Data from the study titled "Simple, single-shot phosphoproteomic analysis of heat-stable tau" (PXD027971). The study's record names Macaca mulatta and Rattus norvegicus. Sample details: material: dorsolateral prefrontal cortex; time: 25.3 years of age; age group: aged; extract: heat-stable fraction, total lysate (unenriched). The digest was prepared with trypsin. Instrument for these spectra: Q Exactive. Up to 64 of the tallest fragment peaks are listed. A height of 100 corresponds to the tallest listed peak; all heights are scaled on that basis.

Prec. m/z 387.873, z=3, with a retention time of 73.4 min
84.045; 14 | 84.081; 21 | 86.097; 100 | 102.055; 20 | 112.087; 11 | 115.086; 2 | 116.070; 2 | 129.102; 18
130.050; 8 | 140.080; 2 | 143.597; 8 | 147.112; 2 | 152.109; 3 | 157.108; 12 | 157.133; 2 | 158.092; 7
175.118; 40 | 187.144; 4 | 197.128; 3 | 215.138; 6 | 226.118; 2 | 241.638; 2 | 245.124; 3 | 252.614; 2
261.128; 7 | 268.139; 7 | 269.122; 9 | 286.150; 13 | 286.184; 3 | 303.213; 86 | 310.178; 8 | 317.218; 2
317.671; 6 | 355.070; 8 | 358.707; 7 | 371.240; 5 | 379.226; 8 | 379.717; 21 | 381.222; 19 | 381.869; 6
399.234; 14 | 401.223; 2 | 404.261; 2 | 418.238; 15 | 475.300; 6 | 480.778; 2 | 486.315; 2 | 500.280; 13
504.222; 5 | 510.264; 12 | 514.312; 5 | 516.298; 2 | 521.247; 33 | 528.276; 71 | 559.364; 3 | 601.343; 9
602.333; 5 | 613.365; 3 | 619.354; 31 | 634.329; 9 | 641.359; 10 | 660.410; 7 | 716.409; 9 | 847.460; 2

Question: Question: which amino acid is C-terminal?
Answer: R, arginine.

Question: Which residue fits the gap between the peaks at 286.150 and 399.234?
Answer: They sit 113.084 apart, and that matches leucine or isoleucine (L/I) (residue mass 113.084).

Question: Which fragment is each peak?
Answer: 84.045 -> Imm-E-H2O, 84.081 -> Imm-K-NH3, 86.097 -> Imm-L/I, 102.055 -> a1, 112.087 -> Imm-R-NH3, 143.597 -> y2-NH3 2+, 152.109 -> y2 2+, 157.108 -> y1-H2O, 158.092 -> y1-NH3, 175.118 -> y1, 252.614 -> y4-NH3 2+, 261.128 -> y4 2+, 268.139 -> b2-H2O, 269.122 -> b2-NH3, 286.150 -> b2, 286.184 -> y2-NH3, 303.213 -> y2, 317.671 -> y5 2+, 371.240 -> a3, 381.222 -> b3-H2O, 381.869 -> parent-H2O 3+, 399.234 -> b3, 418.238 -> y3, 500.280 -> a4, 504.222 -> y4-NH3, 510.264 -> b4-H2O, 521.247 -> y4, 528.276 -> b4, 613.365 -> a5, 634.329 -> y5, 641.359 -> b5

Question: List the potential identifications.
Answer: ERLELCDKR
Match probability: 0.99
Other candidates: none